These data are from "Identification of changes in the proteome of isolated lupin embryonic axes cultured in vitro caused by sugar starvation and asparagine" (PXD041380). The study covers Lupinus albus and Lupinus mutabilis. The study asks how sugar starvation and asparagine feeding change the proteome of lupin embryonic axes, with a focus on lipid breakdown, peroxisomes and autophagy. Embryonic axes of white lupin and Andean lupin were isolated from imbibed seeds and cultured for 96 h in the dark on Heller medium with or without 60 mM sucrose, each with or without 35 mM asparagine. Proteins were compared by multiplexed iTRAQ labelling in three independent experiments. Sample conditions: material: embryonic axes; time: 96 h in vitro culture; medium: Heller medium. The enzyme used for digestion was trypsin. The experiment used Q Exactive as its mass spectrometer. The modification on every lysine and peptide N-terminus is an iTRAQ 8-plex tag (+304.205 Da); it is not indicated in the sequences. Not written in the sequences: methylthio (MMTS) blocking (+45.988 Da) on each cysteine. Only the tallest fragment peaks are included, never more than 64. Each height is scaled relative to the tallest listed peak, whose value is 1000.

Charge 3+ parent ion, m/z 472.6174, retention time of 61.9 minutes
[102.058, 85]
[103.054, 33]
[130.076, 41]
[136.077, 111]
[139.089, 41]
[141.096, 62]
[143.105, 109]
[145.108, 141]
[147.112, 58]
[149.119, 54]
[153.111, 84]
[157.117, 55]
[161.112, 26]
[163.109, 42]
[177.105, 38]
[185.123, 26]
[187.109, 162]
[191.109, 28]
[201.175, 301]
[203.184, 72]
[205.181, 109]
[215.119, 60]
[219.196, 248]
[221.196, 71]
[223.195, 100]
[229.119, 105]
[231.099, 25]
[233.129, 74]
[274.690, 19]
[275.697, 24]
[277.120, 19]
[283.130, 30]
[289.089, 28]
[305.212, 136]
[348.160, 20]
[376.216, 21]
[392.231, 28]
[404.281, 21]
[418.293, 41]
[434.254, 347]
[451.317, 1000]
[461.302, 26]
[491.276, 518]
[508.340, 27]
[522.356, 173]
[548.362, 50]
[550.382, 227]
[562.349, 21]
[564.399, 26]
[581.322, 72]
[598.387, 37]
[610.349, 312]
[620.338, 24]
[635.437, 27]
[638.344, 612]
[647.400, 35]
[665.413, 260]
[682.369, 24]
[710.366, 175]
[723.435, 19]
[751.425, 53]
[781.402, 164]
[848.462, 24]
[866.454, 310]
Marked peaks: 451.317 y1 | 550.382 y2 | 275.697 y2++ | 665.413 y3 | 434.254 b1 | 491.276 b2 | 638.344 b3 | 751.425 b4 | 866.454 b5 | 647.400 y3-H2O | 620.338 b3-H2O | 610.349 a3 | 723.435 a4 | 229.119 internal ID | 305.212 tag ion
Peptide matches: {"EGFIDVK": 0.99}
PTMs: only the fixed ones
Elemental formula: C51[13C]14H106N14[15N]2O18
Theoretical neutral mass: 1414.8281 Da
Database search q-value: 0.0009
Neutral mass: 1414.830 Da
Order not shown by the fragments: none